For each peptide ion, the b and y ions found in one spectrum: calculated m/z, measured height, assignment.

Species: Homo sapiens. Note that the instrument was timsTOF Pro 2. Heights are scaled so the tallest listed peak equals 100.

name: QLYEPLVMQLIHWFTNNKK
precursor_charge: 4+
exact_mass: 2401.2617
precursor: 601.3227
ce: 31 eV
mass_to_charge: [405.2133, 469.2481, 534.2559, 537.7776, 594.3196, 604.3413, 631.3086, 650.8617, 714.8910, 744.3926, 751.4097, 780.4112, 826.4369, 829.9454, 843.4611, 886.4874, 937.4890, 1074.5480]
ab: [77.6, 75.6, 59.9, 51.3, 38.8, 66.5, 66.5, 69.1, 73.7, 59.9, 46.0, 100.0, 32.2, 59.9, 48.0, 68.4, 78.3, 36.8]
assignment: ["b3", "y7²⁺", "b4", "y8²⁺", "y9²⁺", "y5", "b5", "y10²⁺", "y11²⁺", "b6", "y6", "y12²⁺", "b13²⁺", "y13²⁺", "b7", "y14²⁺", "y7", "y8"]

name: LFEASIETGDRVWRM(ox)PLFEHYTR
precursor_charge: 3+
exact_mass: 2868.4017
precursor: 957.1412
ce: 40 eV
mass_to_charge: [390.2024, 605.2897, 610.3013, 776.3799, 830.9257, 952.9698, 961.4781, 989.9889, 1062.5367, 1063.4943, 1209.5721, 1240.6106, 1318.6638, 1551.7526]
ab: [65.4, 100.0, 39.7, 70.6, 79.4, 88.2, 39.0, 64.0, 49.3, 55.9, 44.8, 82.4, 49.3, 58.8]
assignment: ["b3", "y9²⁺", "b11²⁺", "y11²⁺", "b14²⁺", "b16²⁺", "y14²⁺", "y15²⁺", "y8", "b10", "y9", "y20²⁺", "b12", "y11"]

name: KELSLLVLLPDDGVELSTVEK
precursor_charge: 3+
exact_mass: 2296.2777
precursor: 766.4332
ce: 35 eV
mass_to_charge: [258.1448, 276.1554, 371.2289, 392.2524, 403.2187, 448.7944, 452.7529, 458.2609, 476.2715, 505.3364, 538.7772, 553.8628, 563.3035, 571.3450, 611.3763, 644.8170, 676.3876, 684.4291, 701.3590, 757.9011, 783.4974, 805.4302, 807.4352, 811.4560, 863.9773, 867.9980, 896.5815, 904.4986, 961.5201, 1009.6656, 1076.0934, 1076.5470, 1191.5740, 1288.6267, 1336.7722, 1393.7937, 1492.8622]
ab: [16.2, 33.3, 14.4, 48.5, 15.9, 42.4, 28.9, 16.4, 17.3, 21.0, 22.5, 15.7, 18.2, 14.4, 24.4, 77.4, 25.7, 64.3, 26.4, 20.3, 100.0, 36.2, 11.8, 30.3, 12.3, 10.0, 95.9, 14.4, 32.6, 53.1, 22.5, 12.5, 10.2, 35.5, 9.1, 6.4, 13.4]
assignment: ["b2", "y2", "b3", "b7²⁺", "y7²⁺", "b8²⁺", "y8²⁺", "b4", "y4", "b9²⁺", "y10²⁺", "b10²⁺", "y5", "b5", "b11²⁺", "y12²⁺", "y6", "b6", "y13²⁺", "y14²⁺", "b7", "y7", "y15²⁺", "b15²⁺", "y16²⁺", "b16²⁺", "b8", "y8", "y9", "b9", "b20²⁺", "y10", "y11", "y12", "b12", "b13", "b14"]

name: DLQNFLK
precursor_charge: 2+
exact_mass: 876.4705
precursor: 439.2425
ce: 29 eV
mass_to_charge: [260.1969, 471.2198, 521.3082, 649.3668, 762.4509]
ab: [100.0, 74.4, 98.7, 88.5, 42.3]
assignment: ["y2", "b4", "y4", "y5", "y6"]

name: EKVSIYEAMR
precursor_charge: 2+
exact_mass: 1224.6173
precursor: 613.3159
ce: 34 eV
mass_to_charge: [306.1594, 357.2133, 377.1966, 506.2391, 557.3293, 669.3025, 782.3865, 869.4186, 968.4870]
ab: [26.2, 51.5, 29.2, 23.1, 25.3, 77.7, 36.7, 100.0, 45.4]
assignment: ["y2", "b3", "y3", "y4", "b5", "y5", "y6", "y7", "y8"]

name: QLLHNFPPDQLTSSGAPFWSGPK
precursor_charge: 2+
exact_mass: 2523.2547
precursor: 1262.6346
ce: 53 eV
mass_to_charge: [492.2929, 606.3358, 753.4042, 818.4196, 1062.5367, 1120.5422]
ab: [87.2, 62.8, 100.0, 84.3, 42.8, 45.7]
assignment: ["b4", "b5", "b6", "y7", "b9", "y11"]

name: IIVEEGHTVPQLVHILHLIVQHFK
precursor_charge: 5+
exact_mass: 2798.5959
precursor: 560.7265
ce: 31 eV
mass_to_charge: [294.1812, 559.2987, 567.8428, 658.3671, 771.4512, 863.0198, 884.5353, 911.5461, 1134.6782, 1483.8896]
ab: [86.7, 61.1, 75.2, 62.0, 83.2, 100.0, 11.5, 92.0, 59.3, 37.2]
assignment: ["y2", "y4", "y9²⁺", "y5", "y6", "y14²⁺", "y7", "y15²⁺", "y9", "y12"]

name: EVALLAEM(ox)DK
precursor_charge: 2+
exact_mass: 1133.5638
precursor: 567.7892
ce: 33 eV
mass_to_charge: [300.1554, 413.2395, 526.3235, 609.2549, 722.3389, 835.4230]
ab: [54.0, 22.4, 22.8, 42.5, 100.0, 54.8]
assignment: ["b3", "b4", "b5", "y5", "y6", "y7"]

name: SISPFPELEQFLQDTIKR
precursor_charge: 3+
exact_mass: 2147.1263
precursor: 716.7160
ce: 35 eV
mass_to_charge: [632.3726, 695.8881, 873.5153, 930.9963, 974.5124, 1616.8643]
ab: [100.0, 47.3, 58.8, 76.3, 62.6, 48.1]
assignment: ["y5", "y11²⁺", "y7", "y15²⁺", "y16²⁺", "y13"]